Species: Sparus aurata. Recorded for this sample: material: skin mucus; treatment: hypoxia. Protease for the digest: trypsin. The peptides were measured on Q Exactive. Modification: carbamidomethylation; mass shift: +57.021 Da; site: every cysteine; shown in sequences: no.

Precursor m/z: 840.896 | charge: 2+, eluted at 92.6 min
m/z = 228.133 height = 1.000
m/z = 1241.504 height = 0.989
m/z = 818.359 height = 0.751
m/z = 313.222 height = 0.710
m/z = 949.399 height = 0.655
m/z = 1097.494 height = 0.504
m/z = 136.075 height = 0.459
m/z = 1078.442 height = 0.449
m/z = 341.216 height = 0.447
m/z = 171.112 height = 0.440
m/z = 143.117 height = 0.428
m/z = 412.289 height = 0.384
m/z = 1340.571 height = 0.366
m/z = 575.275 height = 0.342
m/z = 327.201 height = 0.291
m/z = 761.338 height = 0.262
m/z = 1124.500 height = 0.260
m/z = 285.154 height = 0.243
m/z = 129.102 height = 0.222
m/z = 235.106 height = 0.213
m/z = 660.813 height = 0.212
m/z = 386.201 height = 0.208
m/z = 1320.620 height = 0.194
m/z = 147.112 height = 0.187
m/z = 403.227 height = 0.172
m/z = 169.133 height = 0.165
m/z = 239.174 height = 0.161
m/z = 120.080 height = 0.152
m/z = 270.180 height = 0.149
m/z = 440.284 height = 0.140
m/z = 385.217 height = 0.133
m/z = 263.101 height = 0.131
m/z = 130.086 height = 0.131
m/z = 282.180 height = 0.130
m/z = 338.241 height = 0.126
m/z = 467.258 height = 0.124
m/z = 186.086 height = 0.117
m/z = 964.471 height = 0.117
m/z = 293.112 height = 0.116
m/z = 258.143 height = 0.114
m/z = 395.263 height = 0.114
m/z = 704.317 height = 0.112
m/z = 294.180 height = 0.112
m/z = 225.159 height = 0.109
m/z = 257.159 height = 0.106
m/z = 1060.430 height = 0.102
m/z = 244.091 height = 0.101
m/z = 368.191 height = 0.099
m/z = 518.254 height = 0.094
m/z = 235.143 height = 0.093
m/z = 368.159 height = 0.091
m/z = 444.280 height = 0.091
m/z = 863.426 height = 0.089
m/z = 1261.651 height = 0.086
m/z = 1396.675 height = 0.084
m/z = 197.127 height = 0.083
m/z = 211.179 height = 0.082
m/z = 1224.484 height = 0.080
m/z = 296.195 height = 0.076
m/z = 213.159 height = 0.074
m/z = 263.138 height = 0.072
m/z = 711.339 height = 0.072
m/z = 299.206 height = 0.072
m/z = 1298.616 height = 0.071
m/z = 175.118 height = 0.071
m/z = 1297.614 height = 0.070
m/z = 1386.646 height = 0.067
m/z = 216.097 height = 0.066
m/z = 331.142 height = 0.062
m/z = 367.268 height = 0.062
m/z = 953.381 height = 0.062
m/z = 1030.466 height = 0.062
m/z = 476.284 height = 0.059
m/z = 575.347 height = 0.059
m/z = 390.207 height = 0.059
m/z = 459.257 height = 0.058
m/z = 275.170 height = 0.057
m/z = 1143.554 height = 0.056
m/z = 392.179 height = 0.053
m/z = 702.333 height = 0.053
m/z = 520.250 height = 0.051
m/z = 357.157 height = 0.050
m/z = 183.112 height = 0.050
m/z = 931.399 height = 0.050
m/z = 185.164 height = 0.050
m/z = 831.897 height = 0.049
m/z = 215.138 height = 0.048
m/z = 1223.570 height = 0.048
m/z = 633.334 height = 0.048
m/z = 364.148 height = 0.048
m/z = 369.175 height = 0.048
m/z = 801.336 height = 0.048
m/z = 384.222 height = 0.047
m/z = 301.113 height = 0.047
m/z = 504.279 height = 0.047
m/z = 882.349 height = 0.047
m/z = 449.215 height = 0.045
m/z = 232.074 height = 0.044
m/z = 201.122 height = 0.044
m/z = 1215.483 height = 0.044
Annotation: y1 +K = 147.112, y2 +Q = 275.170, y3 +Q = 403.227, y4 +D = 518.254, y5 +G = 575.275, y6 +E = 704.317, y7 +G = 761.338, y8 +G = 818.359, y9 +M = 949.399, y10 +E = 1078.442, y11 +Y = 1241.504, y12 +V = 1340.571, b2 +GL = 171.112, b3 +G = 228.133, b4 +L = 341.216, b5 +V = 440.284, b8 +YEM = 863.426, y1-18 = 129.102, y1-17 = 130.086, y2-18 = 257.159, y2-17 = 258.143, y3-18 = 385.217, y3-17 = 386.201, y8-17 = 801.336, y10-18 = 1060.430, y11-17 = 1224.484, a2 = 143.117, a4 = 313.222, a5 = 412.289, prec-18^2 = 831.897, int. LV-28 = 185.164, int. LV = 213.159, int. DQ-28 = 216.097, int. VY-28 = 235.143, int. DQ = 244.091, int. VY = 263.138, int. GLV = 270.180, int. YE = 293.112, int. GDQ = 301.113, int. VYE = 392.179, imm(Y) = 136.075
Hits:
1. GLGLVYEMGGEGDQQK (99%)
Modifications: none
Calculated monoisotopic mass: 1679.7825 Da
Backbone bonds with an ion: 14 of 15
Protein match: Ecm29 proteasome adaptor and scaffold (ECPAS, A0A671YGC5)
Residues: 1026-1041
Protein's organism: Sparus aurata
Observed mass: 1679.777 Da